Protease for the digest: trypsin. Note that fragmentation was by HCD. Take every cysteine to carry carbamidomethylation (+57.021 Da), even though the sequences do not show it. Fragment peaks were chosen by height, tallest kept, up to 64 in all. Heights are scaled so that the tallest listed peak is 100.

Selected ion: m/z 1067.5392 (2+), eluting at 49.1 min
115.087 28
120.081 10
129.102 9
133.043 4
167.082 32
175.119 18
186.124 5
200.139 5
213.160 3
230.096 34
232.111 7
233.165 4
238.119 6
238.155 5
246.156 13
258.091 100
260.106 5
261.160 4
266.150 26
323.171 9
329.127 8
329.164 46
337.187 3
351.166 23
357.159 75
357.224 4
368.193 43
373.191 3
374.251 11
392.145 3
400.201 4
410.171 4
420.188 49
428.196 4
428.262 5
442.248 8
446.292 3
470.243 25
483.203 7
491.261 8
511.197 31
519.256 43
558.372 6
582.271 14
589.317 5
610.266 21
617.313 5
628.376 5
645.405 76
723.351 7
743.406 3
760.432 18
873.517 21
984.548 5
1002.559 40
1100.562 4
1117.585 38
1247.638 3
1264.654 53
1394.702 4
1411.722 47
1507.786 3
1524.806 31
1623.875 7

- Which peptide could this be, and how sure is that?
  1. [Gln->pyro-Glu]-QAAPCVLFFDELDSIAKAR, very high, 99%

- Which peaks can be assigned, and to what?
  175.119 (y1); 246.156 (y2); 374.251 (y3); 558.372 (y5); 645.405 (y6); 760.432 (y7); 873.517 (y8); 1002.559 (y9); 1117.585 (y10); 1264.654 (y11); 1411.722 (y12); 1524.806 (y13); 1623.875 (y14); 351.166 (b4); 511.197 (b5); 610.266 (b6); 723.351 (b7); 357.224 (y3-NH3); 428.262 (y4-NH3); 628.376 (y6-NH3); 743.406 (y7-NH3); 984.548 (y9-H2O); 1100.562 (y10-NH3); 1247.638 (y11-NH3); 1394.702 (y12-NH3); 1507.786 (y13-NH3); 323.171 (a4); 483.203 (a5); 582.271 (a6); 200.139 (internal AK); 213.160 (internal VL); 230.096 (internal PC-CO); 232.111 (internal CV-CO); 233.165 (internal LF-CO); 258.091 (internal PC); 260.106 (internal CV); 261.160 (internal LF); 329.127 (internal APC); 357.159 (internal PCV); 373.191 (internal CVL); 392.145 (internal FDE); 410.171 (internal FFD); 428.196 (internal APCV); 470.243 (internal PCVL); 617.313 (internal PCVLF); 120.081 (immonium F); 133.043 (immonium C(cam))

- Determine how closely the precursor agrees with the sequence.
  Calculated m/z: 1067.5355; error: +3.5 ppm.

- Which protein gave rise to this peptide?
  Transitional endoplasmic reticulum ATPase (VCP, P55072), residues 568 to 586.